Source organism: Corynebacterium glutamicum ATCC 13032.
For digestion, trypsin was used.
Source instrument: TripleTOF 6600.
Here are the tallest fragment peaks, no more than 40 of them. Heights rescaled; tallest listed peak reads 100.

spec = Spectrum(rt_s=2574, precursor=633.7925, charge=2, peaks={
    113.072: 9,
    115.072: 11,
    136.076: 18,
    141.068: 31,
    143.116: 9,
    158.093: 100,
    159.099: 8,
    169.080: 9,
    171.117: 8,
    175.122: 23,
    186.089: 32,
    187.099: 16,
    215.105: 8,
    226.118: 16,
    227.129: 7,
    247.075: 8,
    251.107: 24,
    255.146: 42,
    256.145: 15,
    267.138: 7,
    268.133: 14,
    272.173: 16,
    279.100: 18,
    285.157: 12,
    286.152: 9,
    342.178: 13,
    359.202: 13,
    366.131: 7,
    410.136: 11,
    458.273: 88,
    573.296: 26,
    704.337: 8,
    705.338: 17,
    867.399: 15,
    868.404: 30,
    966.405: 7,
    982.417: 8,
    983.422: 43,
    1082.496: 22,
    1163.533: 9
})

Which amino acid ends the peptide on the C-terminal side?
Arginine, written R.

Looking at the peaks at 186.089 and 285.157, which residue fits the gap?
The match is valine (V): gap 99.068, residue mass 99.068.

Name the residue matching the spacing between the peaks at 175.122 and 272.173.
Between the peaks lies a gap of 97.051, matching proline (P), for which the residue mass is 97.053.

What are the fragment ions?
y1 175.12 | y2 272.17 | y3 359.20 | y4 458.27 | y5 573.30 | y6 704.34 | y7 867.40 | y8 982.42 | b2 186.09 | b3 285.16 | y2-NH3 255.15 | y3-NH3 342.18 | b3-NH3 268.13 | a2 158.09 | int. MD 247.08 | int. DYM 410.14 | Y immonium 136.08

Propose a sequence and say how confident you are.
  NAVDYMDVSPR	0.99

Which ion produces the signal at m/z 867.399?
m/z 867.399 is assigned as y7, that is, the last 7 residues (YMDVSPR), charge 1+.

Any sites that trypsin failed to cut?
Missed sites: 0.

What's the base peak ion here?
At m/z 158.093 the ion is a2, which denotes the first 2 residues (NA), charge 1+, minus CO.